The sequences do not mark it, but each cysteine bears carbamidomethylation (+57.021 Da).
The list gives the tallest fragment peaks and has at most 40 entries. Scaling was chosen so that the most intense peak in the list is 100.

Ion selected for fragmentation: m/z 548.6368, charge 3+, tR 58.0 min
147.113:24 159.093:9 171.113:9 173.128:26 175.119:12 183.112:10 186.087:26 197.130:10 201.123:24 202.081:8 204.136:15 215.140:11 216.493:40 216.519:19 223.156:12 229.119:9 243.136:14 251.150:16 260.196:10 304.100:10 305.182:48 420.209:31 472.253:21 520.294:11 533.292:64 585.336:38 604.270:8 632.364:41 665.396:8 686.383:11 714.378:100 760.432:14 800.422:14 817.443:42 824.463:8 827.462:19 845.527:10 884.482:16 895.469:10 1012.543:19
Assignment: SREVLELGQVLDTGK
Probability: 99%
Lower-ranked matches: none close
Mass error: -0.3 ppm | Intensity explained: 71% | Source protein: Protein canopy homolog 4 (CNPY4, Q3SWX1) | Position in protein: 57-71 | Neutral mass: 1642.889 Da
Fragment ions:
* 714.38 = b6
* 533.29 = y5
* 305.18 = y3
* 817.44 = y8
* 632.36 = y6
* 585.34 = b5
* 420.21 = y4
* 186.09 = int. GQ
* 147.11 = y1
* 201.12 = int. EV-CO
* 472.25 = b4
* 1012.54 = b9
* 827.46 = b7
* 884.48 = b8
* 204.14 = y2
* 243.14 = int. LE
* 800.42 = y8-NH3
* 686.38 = a6
* 215.14 = int. LE-CO
* 171.11 = int. LG
* 229.12 = int. EV

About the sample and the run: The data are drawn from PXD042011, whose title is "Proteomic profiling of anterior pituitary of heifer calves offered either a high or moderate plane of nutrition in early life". Sample source (organism): Bos taurus. Sample conditions: material: anterior pituitary; time: 21 weeks of age. Enzyme used for proteolysis: trypsin. Mass spectrometer: Q Exactive HF. Fragmentation method: HCD.